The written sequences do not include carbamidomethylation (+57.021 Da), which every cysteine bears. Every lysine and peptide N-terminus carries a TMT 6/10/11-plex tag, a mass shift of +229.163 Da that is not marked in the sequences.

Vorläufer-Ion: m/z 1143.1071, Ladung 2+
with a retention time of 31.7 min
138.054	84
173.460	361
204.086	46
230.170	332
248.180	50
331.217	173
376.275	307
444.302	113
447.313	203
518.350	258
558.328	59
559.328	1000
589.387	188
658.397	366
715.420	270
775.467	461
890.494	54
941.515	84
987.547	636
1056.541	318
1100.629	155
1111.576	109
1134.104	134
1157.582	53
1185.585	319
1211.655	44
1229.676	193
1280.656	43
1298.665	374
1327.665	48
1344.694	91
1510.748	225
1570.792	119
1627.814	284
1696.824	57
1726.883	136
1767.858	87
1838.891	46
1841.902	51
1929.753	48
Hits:
  TLDVGPEDELPDWAAAK | confident
Theoretical neutral mass: 2284.1993 Da | Precursor mass error: +0.2 ppm | Backbone bonds with an ion: 15 of 16 | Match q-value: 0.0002 | Source protein: Phosphorylase b kinase gamma catalytic chain, liver/testis isoform (PHKG2, P15735) | Residues: 2-18 | Measured neutral mass: 2284.200 Da | Stretches of unproven order: P6-E7
Assigned peaks: tag ion = 230.170; b1 = 331.217; y1 = 376.275; b2 = 444.302; y2 = 447.313; y3 = 518.350; b3 = 559.328; y4 = 589.387; b4 = 658.397; b5 = 715.420; y5 = 775.467; y6 = 890.494; b7 = 941.515; y7 = 987.547; b8 = 1056.541; y8 = 1100.629; prec-H2O++ = 1134.104; a9 = 1157.582; b9 = 1185.585; y9-H2O = 1211.655; y9 = 1229.676; b10-H2O = 1280.656; b10 = 1298.665; y10-NH3 = 1327.665; y10 = 1344.694; b12 = 1510.748; y12 = 1570.792; y13 = 1627.814; b13 = 1696.824; y14 = 1726.883; b14 = 1767.858; b15 = 1838.891; y15 = 1841.902

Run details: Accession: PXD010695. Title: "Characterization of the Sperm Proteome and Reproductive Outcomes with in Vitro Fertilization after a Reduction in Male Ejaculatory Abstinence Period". Biological source: Homo sapiens. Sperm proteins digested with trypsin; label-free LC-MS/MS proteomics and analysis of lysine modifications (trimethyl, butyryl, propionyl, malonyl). Conditions of this sample: material: sperm from semen; clinical group: normal. Proteolysis: trypsin. Instrument: Orbitrap Fusion (fragmentation by HCD).